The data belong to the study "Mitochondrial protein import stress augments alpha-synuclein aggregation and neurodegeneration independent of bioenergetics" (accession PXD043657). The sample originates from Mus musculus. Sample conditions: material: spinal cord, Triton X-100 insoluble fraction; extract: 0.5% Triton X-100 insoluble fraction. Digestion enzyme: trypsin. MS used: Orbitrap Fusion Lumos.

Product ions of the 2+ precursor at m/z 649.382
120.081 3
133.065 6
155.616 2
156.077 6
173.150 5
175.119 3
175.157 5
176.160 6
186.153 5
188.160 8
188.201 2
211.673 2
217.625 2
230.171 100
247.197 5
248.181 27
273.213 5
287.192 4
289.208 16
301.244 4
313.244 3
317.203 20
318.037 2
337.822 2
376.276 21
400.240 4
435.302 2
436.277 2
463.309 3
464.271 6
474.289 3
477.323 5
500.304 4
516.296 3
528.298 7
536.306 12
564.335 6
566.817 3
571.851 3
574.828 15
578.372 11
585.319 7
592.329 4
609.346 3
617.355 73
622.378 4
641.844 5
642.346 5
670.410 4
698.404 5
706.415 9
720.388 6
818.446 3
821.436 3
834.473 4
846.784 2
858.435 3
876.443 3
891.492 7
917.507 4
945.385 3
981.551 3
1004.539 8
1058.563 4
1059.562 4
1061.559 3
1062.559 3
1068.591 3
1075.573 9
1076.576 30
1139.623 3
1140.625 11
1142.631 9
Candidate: (tmt)-SFQQTTK(tmt) (near certain)
Modified residues: a TMT 6/10/11-plex tag on the N-terminus and a TMT 6/10/11-plex tag on K7 | Theoretical neutral mass: 1296.7443 Da | Intensity explained: 35% | Species: Mus musculus | Neutral mass: 1296.749 Da | Peptide ends: one end was not made by the enzyme
Assignments: 376.276 [y1] | 477.323 [y2] | 578.372 [y3] | 981.551 [y6] | 317.203 [b1] | 464.271 [b2] | 592.329 [b3] | 720.388 [b4] | 821.436 [b5] | 289.208 [a1] | 436.277 [a2] | 564.335 [a3] | 120.081 [imm(F)] | 230.171 [cleaved tag]